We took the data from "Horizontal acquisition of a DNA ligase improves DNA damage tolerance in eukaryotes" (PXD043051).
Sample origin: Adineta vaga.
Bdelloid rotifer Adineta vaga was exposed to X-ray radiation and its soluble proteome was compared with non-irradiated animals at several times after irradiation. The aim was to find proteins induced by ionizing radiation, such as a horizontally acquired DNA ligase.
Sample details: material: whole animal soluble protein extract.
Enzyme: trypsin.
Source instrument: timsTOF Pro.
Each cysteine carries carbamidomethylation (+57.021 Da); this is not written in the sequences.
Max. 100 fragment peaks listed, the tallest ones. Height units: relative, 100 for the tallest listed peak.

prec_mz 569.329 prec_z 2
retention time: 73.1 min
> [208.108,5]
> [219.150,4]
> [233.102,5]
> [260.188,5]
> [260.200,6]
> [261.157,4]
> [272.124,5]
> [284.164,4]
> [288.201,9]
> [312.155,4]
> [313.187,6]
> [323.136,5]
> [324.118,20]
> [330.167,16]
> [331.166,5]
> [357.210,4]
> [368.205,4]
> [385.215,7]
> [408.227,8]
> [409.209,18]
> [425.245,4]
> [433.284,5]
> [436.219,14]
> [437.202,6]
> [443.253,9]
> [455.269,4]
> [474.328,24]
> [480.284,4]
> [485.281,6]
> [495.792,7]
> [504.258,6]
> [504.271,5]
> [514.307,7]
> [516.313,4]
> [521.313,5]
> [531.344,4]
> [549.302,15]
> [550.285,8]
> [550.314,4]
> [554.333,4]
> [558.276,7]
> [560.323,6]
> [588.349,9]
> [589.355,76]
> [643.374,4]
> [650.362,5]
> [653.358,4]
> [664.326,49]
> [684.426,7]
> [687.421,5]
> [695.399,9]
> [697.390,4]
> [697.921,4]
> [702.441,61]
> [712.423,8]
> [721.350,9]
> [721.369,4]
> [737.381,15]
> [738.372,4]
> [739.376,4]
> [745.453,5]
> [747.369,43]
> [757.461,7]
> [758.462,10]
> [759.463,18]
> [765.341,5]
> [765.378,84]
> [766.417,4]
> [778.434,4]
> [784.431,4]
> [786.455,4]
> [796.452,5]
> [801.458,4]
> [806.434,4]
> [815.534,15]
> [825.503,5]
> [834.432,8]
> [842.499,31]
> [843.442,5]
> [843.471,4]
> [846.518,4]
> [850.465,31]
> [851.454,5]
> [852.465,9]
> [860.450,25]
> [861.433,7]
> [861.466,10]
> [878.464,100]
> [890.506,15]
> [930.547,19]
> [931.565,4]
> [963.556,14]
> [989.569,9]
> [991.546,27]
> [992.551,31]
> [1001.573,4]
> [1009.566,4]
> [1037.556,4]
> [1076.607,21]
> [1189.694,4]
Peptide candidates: no reliable match